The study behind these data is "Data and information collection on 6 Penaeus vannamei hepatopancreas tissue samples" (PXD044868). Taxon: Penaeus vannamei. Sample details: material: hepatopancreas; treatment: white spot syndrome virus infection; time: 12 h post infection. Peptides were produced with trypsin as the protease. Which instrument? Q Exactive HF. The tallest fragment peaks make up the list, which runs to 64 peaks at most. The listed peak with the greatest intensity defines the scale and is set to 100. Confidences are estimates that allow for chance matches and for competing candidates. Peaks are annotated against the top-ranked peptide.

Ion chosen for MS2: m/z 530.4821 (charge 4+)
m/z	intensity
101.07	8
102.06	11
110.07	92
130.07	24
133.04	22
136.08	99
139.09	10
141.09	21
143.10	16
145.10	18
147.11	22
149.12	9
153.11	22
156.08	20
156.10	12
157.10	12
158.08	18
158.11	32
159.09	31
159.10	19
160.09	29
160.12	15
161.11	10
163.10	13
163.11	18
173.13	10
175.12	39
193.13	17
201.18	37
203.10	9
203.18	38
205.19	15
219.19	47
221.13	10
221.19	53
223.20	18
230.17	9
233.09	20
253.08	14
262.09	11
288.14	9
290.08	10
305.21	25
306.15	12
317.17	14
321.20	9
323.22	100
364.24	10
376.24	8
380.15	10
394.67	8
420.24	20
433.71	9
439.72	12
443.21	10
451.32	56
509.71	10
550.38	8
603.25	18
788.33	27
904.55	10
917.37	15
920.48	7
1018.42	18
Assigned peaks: 101.07: Imm-Q, 102.06: Imm-E, 110.07: Imm-H, 133.04: Imm-C(cam), 136.08: Imm-Y, 159.09: Imm-W, 175.12: y1, 306.15: y2, 394.67: y6^2+, 443.21: y3, 509.71: y8^2+, 603.25: y4, 788.33: y6, 917.37: y7, 1018.42: y8
Interpretation: (itraq8)-YSAC(cam)EWTEGQC(cam)HMR, 0.99
Elemental formula: C81[13C]7H131N26[15N]O28S3
Theoretical neutral mass: 2117.9024 Da
Precursor error: -1.5 ppm
Explained intensity: 30%
Backbone bonds with an ion: 7 of 13
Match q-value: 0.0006
Source protein: Alpha glucosidase (C7M84_014136, A0A423SUA5)
Location: 13-26
Precursor neutral mass: 2117.899 Da